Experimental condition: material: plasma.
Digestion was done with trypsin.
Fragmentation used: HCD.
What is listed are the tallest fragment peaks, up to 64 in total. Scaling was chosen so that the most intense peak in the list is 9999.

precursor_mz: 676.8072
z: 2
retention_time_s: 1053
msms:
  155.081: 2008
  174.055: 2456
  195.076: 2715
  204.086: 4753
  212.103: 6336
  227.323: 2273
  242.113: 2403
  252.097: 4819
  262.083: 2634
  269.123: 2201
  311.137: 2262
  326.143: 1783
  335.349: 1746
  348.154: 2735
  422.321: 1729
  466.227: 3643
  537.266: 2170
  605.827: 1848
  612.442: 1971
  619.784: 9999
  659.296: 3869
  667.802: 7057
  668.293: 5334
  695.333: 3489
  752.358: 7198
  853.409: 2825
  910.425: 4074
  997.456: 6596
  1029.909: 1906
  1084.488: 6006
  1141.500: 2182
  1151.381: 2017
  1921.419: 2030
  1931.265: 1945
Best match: no peptide assigned
Observed mass: 1351.600 Da